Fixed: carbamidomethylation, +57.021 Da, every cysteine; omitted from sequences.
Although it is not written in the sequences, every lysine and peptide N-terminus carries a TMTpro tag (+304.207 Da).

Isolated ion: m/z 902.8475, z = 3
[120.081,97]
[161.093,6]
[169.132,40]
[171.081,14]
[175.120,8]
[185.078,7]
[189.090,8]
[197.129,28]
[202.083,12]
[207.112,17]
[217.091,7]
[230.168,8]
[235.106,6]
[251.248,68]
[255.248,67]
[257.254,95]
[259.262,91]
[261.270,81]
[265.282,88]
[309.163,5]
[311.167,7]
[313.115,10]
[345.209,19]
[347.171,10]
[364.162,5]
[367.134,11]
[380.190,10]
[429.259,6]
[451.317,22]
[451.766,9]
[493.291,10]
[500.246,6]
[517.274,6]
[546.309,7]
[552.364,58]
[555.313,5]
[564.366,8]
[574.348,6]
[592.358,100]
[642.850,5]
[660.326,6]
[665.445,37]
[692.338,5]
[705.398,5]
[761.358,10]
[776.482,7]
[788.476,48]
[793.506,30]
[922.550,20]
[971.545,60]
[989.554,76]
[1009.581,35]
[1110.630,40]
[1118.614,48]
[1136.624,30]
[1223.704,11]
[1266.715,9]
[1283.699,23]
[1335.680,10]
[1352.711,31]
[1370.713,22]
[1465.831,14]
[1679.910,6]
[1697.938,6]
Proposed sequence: TSVPVNSFFSLITSEQLTK
Assignment confidence: almost certain
Other contenders: none
Mods: only the fixed ones; Formula: C111[13C]14H202N24[15N]4O37; Monoisotopic mass: 2705.5137 Da; Mass error: +2.6 ppm; Intensity explained: 57%; Precursor neutral mass: 2705.521 Da; Residues whose order the peaks leave open: T1-S2, P4-V5, N6-S7
Annotated peaks:
mz,ion
120.081,imm. F
169.132,int(VP-CO)
197.129,int(VP)
202.083,int(NS)
207.112,int(SF-CO)
235.106,int(SF)
311.167,int(PVN)
451.317,y1
493.291,b2
552.364,y2
564.366,a3
574.348,b3-H2O
592.358,b3
665.445,y3
692.338,int(PVNSFF)
776.482,y4-NH3
788.476,b5
793.506,y4
922.550,y5
971.545,b7-H2O
989.554,b7
1009.581,y6
1110.630,y7
1118.614,b8-H2O
1136.624,b8
1223.704,y8
1283.699,b9
1352.711,b10-H2O
1370.713,b10
1679.910,b13-H2O
1697.938,b13

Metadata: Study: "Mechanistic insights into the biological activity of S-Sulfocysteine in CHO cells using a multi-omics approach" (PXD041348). Taxonomy: Cricetulus griseus. The sample: run type: fraction series; strain: CHO-K1 GS; material: cells; extract: tryptic peptides, high pH reversed-phase fraction; fraction: fraction 4. Proteolysis: trypsin. What were the spectra measured on? timsTOF Pro.